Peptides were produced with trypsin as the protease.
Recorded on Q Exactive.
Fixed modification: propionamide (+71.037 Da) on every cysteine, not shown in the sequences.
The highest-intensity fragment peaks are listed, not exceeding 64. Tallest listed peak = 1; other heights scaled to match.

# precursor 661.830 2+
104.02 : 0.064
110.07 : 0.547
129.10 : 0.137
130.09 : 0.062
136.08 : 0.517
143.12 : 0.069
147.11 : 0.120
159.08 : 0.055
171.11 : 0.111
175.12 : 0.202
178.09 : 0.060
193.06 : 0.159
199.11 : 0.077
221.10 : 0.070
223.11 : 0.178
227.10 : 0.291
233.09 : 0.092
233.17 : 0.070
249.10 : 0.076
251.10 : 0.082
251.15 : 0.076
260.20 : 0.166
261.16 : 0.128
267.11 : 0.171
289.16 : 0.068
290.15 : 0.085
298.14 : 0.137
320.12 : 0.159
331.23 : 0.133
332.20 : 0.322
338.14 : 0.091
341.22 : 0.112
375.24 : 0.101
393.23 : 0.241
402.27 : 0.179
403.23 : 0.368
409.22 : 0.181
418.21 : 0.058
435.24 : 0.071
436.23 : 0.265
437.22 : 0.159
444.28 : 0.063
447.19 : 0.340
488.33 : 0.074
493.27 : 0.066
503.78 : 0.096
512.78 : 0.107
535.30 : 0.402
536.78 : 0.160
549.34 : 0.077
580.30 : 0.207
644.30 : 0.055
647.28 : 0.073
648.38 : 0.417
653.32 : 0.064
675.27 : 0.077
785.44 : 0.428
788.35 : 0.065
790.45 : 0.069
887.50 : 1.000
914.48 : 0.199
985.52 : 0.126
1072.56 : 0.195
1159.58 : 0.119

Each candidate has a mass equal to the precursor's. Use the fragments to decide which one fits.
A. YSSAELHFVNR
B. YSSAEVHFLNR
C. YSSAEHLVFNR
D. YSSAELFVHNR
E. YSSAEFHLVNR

Best fit: C

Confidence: confident, 99%
Assigned peaks:
175.12  y1
289.16  y2
436.23  y3
535.30  y4
648.38  y5
785.44  y6
393.23  y6^2
914.48  y7
985.52  y8
493.27  y8^2
1072.56  y9
536.78  y9^2
1159.58  y10
580.30  y10^2
251.10  b2
675.27  b6
338.14  b6^2
788.35  b7
233.09  b2-18
320.12  b3-18
223.11  a2
647.28  a6
653.32  p-17^2
159.08  int SA
249.10  int EH-18
251.15  int HL
267.11  int EH
110.07  imm. H
136.08  imm. Y